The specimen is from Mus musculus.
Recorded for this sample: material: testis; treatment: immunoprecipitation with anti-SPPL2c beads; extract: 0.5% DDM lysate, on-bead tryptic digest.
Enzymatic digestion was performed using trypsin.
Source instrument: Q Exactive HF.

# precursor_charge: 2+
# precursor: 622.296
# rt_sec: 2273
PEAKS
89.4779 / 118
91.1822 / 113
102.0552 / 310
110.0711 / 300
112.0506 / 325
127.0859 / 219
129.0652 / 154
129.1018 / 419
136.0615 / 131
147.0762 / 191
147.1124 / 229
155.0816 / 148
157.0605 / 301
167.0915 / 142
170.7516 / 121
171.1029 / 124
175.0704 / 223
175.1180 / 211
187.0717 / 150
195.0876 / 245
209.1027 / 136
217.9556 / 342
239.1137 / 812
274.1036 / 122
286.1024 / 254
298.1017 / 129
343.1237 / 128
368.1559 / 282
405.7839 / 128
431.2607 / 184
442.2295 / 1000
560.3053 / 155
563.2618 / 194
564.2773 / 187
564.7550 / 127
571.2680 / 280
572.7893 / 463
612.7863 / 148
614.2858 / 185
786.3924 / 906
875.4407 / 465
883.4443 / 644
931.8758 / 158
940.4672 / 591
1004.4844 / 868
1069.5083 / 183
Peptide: SSEGPPEEAAAAK
Assignment confidence: 0.99
Formula: C51H82N14O22
Bond coverage: 7 of 12
Taxon: Mus musculus
Identified fragments:
mz,ion
102.06,imm(E)
129.10,y1-18
147.08,a2
147.11,y1
157.06,b2-18
175.07,b2
274.10,SEG internal
286.10,b3-18
343.12,b4-18
431.26,y5
442.23,y9^2+
560.31,y6
786.39,y8
883.44,y9
940.47,y10
1069.51,y11